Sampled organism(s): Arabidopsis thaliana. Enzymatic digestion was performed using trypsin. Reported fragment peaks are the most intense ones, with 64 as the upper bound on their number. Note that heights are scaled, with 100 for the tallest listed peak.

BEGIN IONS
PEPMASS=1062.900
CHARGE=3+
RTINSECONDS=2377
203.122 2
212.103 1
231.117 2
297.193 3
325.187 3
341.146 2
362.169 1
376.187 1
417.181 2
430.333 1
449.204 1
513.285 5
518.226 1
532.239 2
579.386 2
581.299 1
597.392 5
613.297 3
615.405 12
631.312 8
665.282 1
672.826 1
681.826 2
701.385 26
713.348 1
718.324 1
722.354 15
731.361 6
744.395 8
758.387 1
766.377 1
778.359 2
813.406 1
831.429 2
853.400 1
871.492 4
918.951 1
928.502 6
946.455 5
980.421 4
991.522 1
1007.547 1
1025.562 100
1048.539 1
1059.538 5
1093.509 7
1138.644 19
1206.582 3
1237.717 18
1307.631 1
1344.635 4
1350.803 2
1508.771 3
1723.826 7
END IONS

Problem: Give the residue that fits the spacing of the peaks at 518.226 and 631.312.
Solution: The interval measures 113.086 and matches leucine or isoleucine (L/I), residue mass 113.084.

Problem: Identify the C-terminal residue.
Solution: Lysine [K].

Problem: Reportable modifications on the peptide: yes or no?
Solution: Nope.

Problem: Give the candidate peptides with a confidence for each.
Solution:
1. MVADTLLSDITDSVFDLIVLPGGLPGGETLK, 99%

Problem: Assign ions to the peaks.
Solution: 203.12 = a2, 212.10 = internal-PGG, 231.12 = b2, 325.19 = internal-LPGG, 341.15 = internal-PGGE, 362.17 = internal-VFD, 376.19 = internal-FDL, 417.18 = b4, 449.20 = internal-DSVF, 513.29 = y11(2+), 518.23 = b5, 613.30 = b6-H2O, 631.31 = b6, 701.39 = y7, 744.40 = b7, 831.43 = b8, 871.49 = y9, 928.50 = y10, 946.46 = b9, 1007.55 = y11-H2O, 1025.56 = y11, 1059.54 = b10, 1138.64 = y12, 1237.72 = y13, 1344.64 = b13-H2O, 1350.80 = y14, 1723.83 = b16

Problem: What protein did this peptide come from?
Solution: Protein DJ-1 homolog A (DJ1A, Q9FPF0), residues 54 to 84.

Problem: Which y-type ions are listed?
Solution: y7, y9, y10, y11, y12, y13 and y14.

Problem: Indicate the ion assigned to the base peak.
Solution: The ion at m/z 1025.562 is y11, corresponding to the last 11 residues (PGGLPGGETLK), charge 1+.